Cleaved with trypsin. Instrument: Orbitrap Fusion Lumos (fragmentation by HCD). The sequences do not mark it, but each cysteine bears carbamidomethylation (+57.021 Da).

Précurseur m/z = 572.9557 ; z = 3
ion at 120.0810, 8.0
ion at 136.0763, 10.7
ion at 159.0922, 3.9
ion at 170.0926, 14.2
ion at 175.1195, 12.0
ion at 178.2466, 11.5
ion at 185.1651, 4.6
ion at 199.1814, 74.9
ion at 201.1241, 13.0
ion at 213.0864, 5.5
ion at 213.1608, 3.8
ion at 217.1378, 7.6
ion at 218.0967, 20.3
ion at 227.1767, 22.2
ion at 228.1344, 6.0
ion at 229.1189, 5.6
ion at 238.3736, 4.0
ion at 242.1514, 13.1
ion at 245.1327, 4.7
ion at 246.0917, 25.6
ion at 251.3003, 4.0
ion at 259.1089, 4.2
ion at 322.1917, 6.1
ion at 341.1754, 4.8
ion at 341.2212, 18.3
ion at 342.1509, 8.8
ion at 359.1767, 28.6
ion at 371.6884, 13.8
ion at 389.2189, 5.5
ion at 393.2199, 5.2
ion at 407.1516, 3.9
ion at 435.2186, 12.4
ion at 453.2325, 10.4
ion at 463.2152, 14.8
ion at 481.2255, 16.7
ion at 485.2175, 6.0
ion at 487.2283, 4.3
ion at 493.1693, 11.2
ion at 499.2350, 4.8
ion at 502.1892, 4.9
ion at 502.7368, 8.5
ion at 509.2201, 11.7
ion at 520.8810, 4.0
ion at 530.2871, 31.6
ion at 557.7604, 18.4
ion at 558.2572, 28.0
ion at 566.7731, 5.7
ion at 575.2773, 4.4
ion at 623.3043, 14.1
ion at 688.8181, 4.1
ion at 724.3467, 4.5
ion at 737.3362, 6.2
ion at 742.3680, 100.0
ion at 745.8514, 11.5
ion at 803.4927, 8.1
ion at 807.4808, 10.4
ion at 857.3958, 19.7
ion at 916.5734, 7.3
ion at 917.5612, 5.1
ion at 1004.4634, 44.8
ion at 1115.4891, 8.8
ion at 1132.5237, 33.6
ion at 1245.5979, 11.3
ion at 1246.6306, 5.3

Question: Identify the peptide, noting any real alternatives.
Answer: LINMLQFDPDHAFR
Estimated confidence: confident

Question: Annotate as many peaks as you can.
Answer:
742.3680: y6
199.1814: a2
1004.4634: y8
1132.5237: y9
530.2871: y4
359.1767: internal-INM
558.2572: y9-NH3^2
246.0917: internal-NM
227.1767: b2
218.0967: internal-NM-CO
857.3958: y7
557.7604: y9-H2O^2
341.2212: b3
623.3043: y10^2
371.6884: y6^2
242.1514: internal-LQ
175.1195: y1
745.8514: y12^2
1245.5979: y10
1115.4891: y9-NH3
502.7368: y8^2
120.0810: Imm-F
217.1378: internal-ML-CO
737.3362: y12-NH3^2
322.1917: y2
228.1344: internal-IN
566.7731: y9^2
389.2189: internal-LQF
213.0864: internal-DP
245.1327: internal-ML

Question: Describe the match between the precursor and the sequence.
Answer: With a calculated m/z of 572.9557, the error comes to -0.1 ppm.

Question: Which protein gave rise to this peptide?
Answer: NADPH--cytochrome P450 reductase (emb-8, Q09590), residues 326 to 339.